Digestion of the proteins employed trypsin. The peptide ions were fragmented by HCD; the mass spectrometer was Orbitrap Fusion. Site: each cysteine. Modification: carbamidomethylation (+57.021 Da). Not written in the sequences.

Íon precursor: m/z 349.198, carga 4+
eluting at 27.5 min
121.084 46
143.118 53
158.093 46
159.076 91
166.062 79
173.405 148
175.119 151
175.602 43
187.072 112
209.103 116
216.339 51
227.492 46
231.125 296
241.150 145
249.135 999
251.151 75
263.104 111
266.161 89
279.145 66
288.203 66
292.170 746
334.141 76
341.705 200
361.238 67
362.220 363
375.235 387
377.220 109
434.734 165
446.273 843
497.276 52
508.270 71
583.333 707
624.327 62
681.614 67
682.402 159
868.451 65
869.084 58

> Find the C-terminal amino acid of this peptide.
Arginine, written R.

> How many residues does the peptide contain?
Number of residues: 12.

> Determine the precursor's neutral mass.
From (m/z − 1.00728) × 4 we get 1392.763 Da.

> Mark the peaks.
175.12: y1
288.20: y2
375.24: y3
446.27: y4
583.33: y5
292.17: y5 2+
682.40: y6
341.71: y6 2+
377.22: y7 2+
868.45: y8
434.73: y8 2+
508.27: y9 2+
266.16: b2
158.09: y1-NH3
624.33: y11-H2O 2+
249.14: b2-NH3
361.24: b3-H2O
362.22: b3-NH3
159.08: internal AS
187.07: internal DA
209.10: internal HA
251.15: internal HI
263.10: internal FD
334.14: internal FDA

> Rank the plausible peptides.
KHIFDAVHASLR
Reliability: 99%